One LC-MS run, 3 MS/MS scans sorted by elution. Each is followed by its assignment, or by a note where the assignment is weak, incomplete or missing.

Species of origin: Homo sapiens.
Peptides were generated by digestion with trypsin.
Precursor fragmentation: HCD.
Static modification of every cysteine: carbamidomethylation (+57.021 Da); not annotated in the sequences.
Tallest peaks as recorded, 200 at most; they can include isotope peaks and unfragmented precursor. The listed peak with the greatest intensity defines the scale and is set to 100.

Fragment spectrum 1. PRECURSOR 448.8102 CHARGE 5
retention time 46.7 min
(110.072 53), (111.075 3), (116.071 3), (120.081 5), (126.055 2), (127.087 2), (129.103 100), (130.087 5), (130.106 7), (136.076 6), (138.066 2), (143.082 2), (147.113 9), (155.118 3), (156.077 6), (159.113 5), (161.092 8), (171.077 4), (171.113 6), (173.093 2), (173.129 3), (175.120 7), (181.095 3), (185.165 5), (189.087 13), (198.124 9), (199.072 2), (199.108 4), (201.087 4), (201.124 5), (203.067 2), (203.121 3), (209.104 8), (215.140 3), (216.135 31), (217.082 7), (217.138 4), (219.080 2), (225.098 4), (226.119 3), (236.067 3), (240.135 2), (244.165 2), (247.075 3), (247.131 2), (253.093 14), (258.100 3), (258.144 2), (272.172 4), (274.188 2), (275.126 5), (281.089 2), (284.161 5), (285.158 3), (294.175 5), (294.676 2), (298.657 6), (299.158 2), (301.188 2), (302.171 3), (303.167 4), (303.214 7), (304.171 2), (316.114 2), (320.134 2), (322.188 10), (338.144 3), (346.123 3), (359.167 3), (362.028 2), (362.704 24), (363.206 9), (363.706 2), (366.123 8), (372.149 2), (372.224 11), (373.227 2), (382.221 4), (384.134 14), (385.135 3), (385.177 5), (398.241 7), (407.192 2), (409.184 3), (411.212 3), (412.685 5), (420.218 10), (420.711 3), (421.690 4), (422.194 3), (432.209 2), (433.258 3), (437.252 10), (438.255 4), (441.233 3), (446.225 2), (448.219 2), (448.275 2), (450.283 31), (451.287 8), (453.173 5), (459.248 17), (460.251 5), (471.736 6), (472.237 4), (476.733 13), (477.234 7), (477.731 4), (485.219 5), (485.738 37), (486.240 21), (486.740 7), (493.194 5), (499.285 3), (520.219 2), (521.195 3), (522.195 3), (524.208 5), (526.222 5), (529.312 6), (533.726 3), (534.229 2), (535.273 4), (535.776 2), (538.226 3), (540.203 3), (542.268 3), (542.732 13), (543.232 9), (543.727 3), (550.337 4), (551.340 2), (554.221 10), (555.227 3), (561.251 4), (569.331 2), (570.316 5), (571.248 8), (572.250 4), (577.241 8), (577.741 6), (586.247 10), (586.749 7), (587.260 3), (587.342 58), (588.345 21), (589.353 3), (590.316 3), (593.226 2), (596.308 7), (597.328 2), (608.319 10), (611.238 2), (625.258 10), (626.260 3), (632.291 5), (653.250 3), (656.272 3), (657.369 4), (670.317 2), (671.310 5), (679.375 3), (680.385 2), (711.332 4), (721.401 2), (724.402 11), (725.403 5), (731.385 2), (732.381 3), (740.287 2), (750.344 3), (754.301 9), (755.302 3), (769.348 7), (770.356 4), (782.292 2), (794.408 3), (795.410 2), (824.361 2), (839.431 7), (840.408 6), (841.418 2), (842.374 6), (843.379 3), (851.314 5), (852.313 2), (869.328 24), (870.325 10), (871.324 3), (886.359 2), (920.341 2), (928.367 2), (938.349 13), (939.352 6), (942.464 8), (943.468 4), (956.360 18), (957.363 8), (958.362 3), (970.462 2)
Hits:
* SKSEEAHAEDSVMDHHFRK 0.99
Protein: SERPINE1 mRNA-binding protein 1 (SERBP1, Q8NC51)
Organism: Homo sapiens
Observed mass: 2239.015 Da
Ions assigned: [(147.113, "y1 +K"), (303.214, "y2 +R"), (587.342, "y4 +HF"), (294.175, "y4++"), (724.402, "y5 +H"), (362.704, "y5++"), (839.431, "y6 +D"), (420.218, "y6++"), (970.462, "y7 +M"), (485.738, "y7++"), (535.273, "y8++ +V"), (216.135, "b2 +SK"), (303.167, "b3 +S"), (432.209, "b4 +E"), (561.251, "b5 +E"), (632.291, "b6 +A"), (769.348, "b7 +H"), (385.177, "b7++"), (485.219, "b9++ +AE"), (542.732, "b10++ +D"), (586.247, "b11++ +S"), (129.103, "y1-H2O"), (130.087, "y1-NH3"), (433.258, "y3-NH3"), (569.331, "y4-H2O"), (570.316, "y4-NH3"), (411.212, "y6-H2O++"), (476.733, "y7-H2O++"), (198.124, "b2-H2O"), (199.108, "b2-NH3"), (285.158, "b3-H2O"), (143.082, "b3-H2O++"), (533.726, "b10-H2O++"), (577.241, "b11-H2O++"), (173.093, "EA-CO internal"), (189.087, "SE-CO internal"), (199.072, "SE-H2O internal"), (201.087, "EA internal"), (203.067, "DS internal"), (209.104, "AH internal"), (217.082, "SE internal"), (219.080, "MD-CO internal"), (225.098, "DH-CO internal"), (247.075, "MD internal"), (247.131, "HH-CO internal"), (253.093, "DH internal"), (275.126, "HH internal"), (316.114, "AED internal"), (320.134, "EAH-H2O internal"), (338.144, "EAH internal"), (346.123, "SEE internal"), (384.134, "MDH internal"), (409.184, "EAHA internal"), (422.194, "HHF internal"), (453.173, "HAED internal"), (521.195, "MDHH internal"), (110.072, "imm H"), (120.081, "imm F"), (111.075, "imm H M+1"), (130.106, "y1-H2O M+1"), (217.138, "b2 M+1"), (294.676, "y4++ M+1"), (363.206, "y5++ M+1"), (363.706, "y5++ M+2"), (385.135, "MDH internal M+1"), (477.234, "y7-H2O++ M+1"), (486.240, "y7++ M+1"), (486.740, "y7++ M+2"), (534.229, "b10-H2O++ M+1"), (535.776, "y8++ M+1"), (543.232, "b10++ M+1"), (577.741, "b11-H2O++ M+1"), (586.749, "b11++ M+1"), (588.345, "y4 M+1"), (589.353, "y4 M+2"), (725.403, "y5 M+1"), (770.356, "b7 M+1")]

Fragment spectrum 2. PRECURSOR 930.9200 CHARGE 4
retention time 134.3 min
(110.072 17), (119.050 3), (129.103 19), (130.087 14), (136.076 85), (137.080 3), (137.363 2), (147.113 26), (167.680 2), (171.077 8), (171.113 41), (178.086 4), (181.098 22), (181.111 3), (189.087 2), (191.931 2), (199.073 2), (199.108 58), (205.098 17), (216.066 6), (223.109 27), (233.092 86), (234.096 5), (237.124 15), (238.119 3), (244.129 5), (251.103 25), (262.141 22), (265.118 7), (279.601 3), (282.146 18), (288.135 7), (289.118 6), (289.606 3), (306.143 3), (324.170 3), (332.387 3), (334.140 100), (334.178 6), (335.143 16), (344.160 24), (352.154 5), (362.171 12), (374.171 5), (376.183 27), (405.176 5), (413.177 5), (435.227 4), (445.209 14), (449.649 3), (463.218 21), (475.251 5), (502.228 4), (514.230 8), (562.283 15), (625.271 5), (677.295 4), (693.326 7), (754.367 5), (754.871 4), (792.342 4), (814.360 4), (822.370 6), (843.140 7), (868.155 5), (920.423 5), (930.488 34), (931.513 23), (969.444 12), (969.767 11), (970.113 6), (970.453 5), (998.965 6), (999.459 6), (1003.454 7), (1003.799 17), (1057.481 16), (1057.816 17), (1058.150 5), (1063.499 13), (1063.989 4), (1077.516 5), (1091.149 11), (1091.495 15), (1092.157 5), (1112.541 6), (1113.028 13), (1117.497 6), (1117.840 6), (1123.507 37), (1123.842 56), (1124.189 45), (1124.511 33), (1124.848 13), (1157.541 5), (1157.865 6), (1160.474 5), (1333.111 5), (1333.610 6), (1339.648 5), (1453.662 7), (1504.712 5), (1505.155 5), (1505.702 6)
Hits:
* YSTPTYTGGQSESHVQ[+0.9840]SASEDTVTERVEMSVNDK 0.75
* YSTPTYTGGQSESHVQSASEDTVTERVEMSVNDK with an M+1 precursor 0.20
Protein: tRNA (guanine(27)-N(2))-dimethyltransferase (TRMT1L, Q7Z2T5)
Organism: Homo sapiens
Observed mass: 3719.651 Da
Ions assigned (first sequence): [(147.113, "y1 +K"), (262.141, "y2 +D"), (376.183, "y3 +N"), (475.251, "y4 +V"), (562.283, "y5 +S"), (693.326, "y6 +M"), (822.370, "y7 +E"), (754.367, "y13++"), (998.965, "y18++"), (1063.499, "y19++ +Q[+0.9840]"), (1113.028, "y20++ +V"), (1333.111, "y24++"), (1003.454, "y28+++"), (1157.541, "y32+++"), (251.103, "b2 +YS"), (352.154, "b3 +T"), (814.360, "b7"), (129.103, "y1-H2O"), (130.087, "y1-NH3"), (244.129, "y2-H2O"), (233.092, "b2-H2O"), (334.140, "b3-H2O"), (223.109, "a2"), (171.077, "ST-H2O internal"), (171.113, "TP-CO internal"), (181.098, "TP-H2O internal"), (189.087, "ST internal"), (199.108, "TP internal"), (237.124, "TY-CO internal"), (265.118, "TY internal"), (324.170, "SHV internal"), (344.160, "TGGQ internal"), (362.171, "PTY internal"), (463.218, "TPTY internal"), (110.072, "imm H"), (136.076, "imm Y"), (137.080, "imm Y M+1"), (234.096, "b2-H2O M+1"), (335.143, "b3-H2O M+1"), (754.871, "y13++ M+1"), (999.459, "y18++ M+1"), (1333.610, "y24++ M+1")]

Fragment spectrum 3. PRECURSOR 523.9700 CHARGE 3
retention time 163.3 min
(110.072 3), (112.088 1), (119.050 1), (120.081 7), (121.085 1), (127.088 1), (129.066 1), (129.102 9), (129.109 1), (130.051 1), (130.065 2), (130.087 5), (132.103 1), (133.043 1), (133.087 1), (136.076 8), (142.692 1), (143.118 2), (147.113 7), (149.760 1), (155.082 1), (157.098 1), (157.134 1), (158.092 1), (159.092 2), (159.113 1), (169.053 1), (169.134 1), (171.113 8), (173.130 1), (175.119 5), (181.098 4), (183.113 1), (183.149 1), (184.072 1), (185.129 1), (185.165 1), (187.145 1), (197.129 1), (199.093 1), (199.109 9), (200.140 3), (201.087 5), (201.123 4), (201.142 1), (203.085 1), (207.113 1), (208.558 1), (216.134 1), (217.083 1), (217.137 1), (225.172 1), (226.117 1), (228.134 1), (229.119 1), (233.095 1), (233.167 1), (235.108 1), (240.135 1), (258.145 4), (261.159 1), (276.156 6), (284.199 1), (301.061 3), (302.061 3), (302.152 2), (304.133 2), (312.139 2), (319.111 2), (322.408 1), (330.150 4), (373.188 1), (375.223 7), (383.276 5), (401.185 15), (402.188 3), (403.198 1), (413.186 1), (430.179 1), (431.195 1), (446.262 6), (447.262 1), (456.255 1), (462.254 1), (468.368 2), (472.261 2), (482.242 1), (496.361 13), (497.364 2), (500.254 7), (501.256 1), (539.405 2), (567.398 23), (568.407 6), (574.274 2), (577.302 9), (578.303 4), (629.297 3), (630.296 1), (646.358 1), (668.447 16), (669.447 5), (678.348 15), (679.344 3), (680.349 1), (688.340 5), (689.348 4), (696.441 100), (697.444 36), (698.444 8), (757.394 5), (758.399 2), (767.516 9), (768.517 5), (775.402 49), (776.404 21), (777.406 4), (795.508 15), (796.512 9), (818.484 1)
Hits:
* RILLAEVPTMAVEK 0.90
Protein: DNA-directed RNA polymerases I and III subunit RPAC1 (POLR1C, O15160)
Organism: Homo sapiens
Observed mass: 1568.888 Da
Ions assigned: [(147.113, "y1 +K"), (276.156, "y2 +E"), (375.223, "y3 +V"), (446.262, "y4 +A"), (577.302, "y5 +M"), (678.348, "y6 +T"), (775.402, "y7 +P"), (383.276, "b3 +RIL"), (496.361, "b4 +L"), (567.398, "b5 +A"), (284.199, "b5++"), (696.441, "b6 +E"), (795.508, "b7 +V"), (129.102, "y1-H2O"), (130.087, "y1-NH3"), (258.145, "y2-H2O"), (757.394, "y7-H2O"), (127.088, "b2-NH3++"), (468.368, "a4"), (539.405, "a5"), (668.447, "a6"), (767.516, "a7"), (143.118, "AV-CO internal"), (157.134, "LA-CO internal"), (169.134, "VP-CO internal"), (171.113, "AV internal"), (181.098, "PT-H2O internal"), (185.129, "LA internal"), (197.129, "VP internal"), (199.109, "PT internal"), (201.087, "AE internal"), (201.123, "EV-CO internal"), (203.085, "MA internal"), (229.119, "EV internal"), (233.095, "TM internal"), (302.152, "MAV internal"), (304.133, "TMA internal"), (312.139, "PTM-H2O internal"), (330.150, "PTM internal"), (401.185, "PTMA internal"), (403.198, "TMAV internal"), (431.195, "MAVE internal"), (500.254, "PTMAV internal"), (629.297, "PTMAVE internal"), (112.088, "imm R-NH3"), (402.188, "PTMA internal M+1"), (447.262, "y4 M+1"), (497.364, "b4 M+1"), (501.256, "PTMAV internal M+1"), (578.303, "y5 M+1"), (630.296, "PTMAVE internal M+1"), (669.447, "a6 M+1"), (697.444, "b6 M+1"), (698.444, "b6 M+2"), (758.399, "y7-H2O M+1"), (768.517, "a7 M+1"), (776.404, "y7 M+1"), (777.406, "y7 M+2"), (796.512, "b7 M+1")]